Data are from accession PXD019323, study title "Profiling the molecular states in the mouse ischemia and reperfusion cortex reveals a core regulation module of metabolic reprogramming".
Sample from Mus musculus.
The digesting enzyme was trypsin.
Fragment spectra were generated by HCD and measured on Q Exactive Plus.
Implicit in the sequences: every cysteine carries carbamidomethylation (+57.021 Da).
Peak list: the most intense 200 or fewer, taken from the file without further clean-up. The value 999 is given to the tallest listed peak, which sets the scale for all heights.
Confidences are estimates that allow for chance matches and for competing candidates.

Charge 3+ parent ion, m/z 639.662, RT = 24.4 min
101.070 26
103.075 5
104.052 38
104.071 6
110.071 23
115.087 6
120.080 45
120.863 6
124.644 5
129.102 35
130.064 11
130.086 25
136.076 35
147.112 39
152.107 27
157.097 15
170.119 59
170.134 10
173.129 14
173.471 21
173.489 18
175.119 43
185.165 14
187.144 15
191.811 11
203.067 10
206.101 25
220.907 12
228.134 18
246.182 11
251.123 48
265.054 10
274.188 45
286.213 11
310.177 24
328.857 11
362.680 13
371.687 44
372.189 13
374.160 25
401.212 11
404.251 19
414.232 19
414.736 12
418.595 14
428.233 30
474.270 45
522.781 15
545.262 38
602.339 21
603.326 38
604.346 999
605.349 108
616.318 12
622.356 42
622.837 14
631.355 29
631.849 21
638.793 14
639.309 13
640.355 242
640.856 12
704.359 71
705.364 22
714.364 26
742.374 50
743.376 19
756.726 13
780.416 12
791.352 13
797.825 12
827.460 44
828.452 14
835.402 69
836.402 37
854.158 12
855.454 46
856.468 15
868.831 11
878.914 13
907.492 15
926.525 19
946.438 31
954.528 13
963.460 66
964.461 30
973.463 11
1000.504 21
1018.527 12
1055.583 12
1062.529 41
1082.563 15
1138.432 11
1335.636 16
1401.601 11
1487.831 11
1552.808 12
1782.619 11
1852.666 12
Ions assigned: 175.119 is y1, 274.188 is y2, 474.270 is y4, 704.359 is y6, 835.402 is y7, 963.460 is y8, 1062.529 is y9, 374.160 is b3, 742.374 is b6, 371.687 is b6^2, 855.454 is b7, 428.233 is b7^2, 954.528 is b8, 946.438 is y8-NH3, 362.680 is b6-H2O^2, 827.460 is a7, 926.525 is a8, 101.070 is immonium Q, 104.052 is immonium M, 372.189 is b6^2 13C, 705.364 is y6 13C, 743.376 is b6 13C, 836.402 is y7 13C, 964.461 is y8 13C
Candidate peptides: {"GCRPGK[hydroxyisobutyryl]IVQMTEAEVR": "90%"}
Modified residues: hydroxyisobutyrylation on K6; Molecular formula: C79H137N25O26S2; Calculated mass: 1915.9608 Da; Share of listed intensity explained: 25%; Cleavages seen: 9 of 15; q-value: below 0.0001; Precursor neutral mass: 1915.964 Da; Residues whose order the peaks leave open: G1-R3, P4-K6, T11-E12, A13-E14